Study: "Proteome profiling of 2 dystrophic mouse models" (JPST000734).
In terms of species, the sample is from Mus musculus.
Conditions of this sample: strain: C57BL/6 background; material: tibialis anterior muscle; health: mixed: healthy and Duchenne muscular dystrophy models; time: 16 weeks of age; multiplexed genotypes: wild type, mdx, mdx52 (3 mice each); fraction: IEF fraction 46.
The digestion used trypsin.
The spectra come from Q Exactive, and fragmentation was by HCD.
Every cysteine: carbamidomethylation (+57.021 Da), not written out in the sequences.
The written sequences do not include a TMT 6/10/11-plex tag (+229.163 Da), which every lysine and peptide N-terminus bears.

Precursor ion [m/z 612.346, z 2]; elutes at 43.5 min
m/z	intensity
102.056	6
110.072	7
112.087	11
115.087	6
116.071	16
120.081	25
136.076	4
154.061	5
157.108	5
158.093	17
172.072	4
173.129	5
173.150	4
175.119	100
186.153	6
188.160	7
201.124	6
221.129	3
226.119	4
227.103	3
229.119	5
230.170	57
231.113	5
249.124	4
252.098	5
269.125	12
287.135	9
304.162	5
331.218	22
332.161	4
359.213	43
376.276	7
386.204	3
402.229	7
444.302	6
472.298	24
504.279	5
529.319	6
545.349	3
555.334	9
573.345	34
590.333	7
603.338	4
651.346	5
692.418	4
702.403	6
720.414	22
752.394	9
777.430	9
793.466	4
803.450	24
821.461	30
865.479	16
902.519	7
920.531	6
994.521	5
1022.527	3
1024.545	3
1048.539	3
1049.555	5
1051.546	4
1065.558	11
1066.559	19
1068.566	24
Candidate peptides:
- Q(deam)LTFTVER, probability 99%
Chemical formula: C52[13C]4H91N12[15N]O17 | Calculated monoisotopic mass: 1222.6760 Da | Intensity explained: 73% | Bonds covered: 7 of 7 | From protein: Titin (Ttn, A2ASS6) | Neutral mass: 1222.677 Da | Residues the ladder does not order: none
Annotated peaks: 175.119 -> y1 | 304.162 -> y2 | 504.279 -> y4 | 651.346 -> y5 | 752.394 -> y6 | 865.479 -> y7 | 359.213 -> b1 | 472.298 -> b2 | 573.345 -> b3 | 720.414 -> b4 | 821.461 -> b5 | 920.531 -> b6 | 157.108 -> y1-H2O | 158.093 -> y1-NH3 | 287.135 -> y2-NH3 | 386.204 -> y3-NH3 | 555.334 -> b3-H2O | 702.403 -> b4-H2O | 803.450 -> b5-H2O | 902.519 -> b6-H2O | 331.218 -> a1 | 444.302 -> a2 | 545.349 -> a3 | 692.418 -> a4 | 793.466 -> a5 | 603.338 -> precursor-H2O++ | 173.129 -> internal-TV-CO | 201.124 -> internal-TV | 221.129 -> internal-TF-CO | 229.119 -> internal-VE | 231.113 -> internal-TF-H2O | 249.124 -> internal-TF | 102.056 -> immonium E | 112.087 -> immonium R-NH3 | 120.081 -> immonium F | 230.170 -> tag ion